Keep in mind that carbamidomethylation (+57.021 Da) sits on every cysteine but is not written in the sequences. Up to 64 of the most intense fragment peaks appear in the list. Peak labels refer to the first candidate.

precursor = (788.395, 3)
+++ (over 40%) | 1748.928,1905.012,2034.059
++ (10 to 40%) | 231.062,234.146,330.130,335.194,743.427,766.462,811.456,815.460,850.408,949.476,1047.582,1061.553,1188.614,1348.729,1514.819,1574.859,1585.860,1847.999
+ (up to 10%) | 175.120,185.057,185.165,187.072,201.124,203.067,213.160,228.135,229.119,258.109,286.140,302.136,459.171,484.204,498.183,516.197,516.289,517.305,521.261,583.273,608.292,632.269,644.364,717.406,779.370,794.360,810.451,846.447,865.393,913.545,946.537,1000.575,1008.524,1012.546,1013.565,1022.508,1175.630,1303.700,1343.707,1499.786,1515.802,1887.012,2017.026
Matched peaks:
- int(EG), 187.072
- int(VE-CO), 201.124
- a2, 203.067
- int(VE), 229.119
- b2, 231.062
- y2, 234.146
- int(AGE), 258.109
- int(VEG), 286.140
- a3, 302.136
- b3, 330.130
- y3, 335.194
- b4, 459.171
- b5-H2O, 498.183
- b5, 516.197
- y5, 521.261
- y6, 608.292
- y8, 794.360
- y9, 865.393
- y20-H2O^2, 1008.524
- y12, 1188.614
- y15, 1514.819
- y16, 1585.860
- y17, 1748.928
- y18, 1847.999
- y19-H2O, 1887.012
- y19, 1905.012
- y20-NH3, 2017.026
- y20, 2034.059
Best match: DDVEGVYAGLRPLLAGESDATSK
Confidence: firm
Close rivals: none close
Mods: none; Elemental formula: C101H163N27O38; Bonds covered: 14 of 22; Stretches of unproven order: G9-R11, P12-L14, G16-E17, D19-A20, S22-K23

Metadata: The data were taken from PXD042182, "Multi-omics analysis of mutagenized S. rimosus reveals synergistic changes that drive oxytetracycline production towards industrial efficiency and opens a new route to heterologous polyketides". The sample material stems from Streptomyces rimosus subsp. rimosus. Experimental condition: material: cells. Cleaved with trypsin. MS used: Q Exactive HF. These are deconvoluted peaks, so an ion of higher charge, the precursor included, can appear at its 1+ m/z.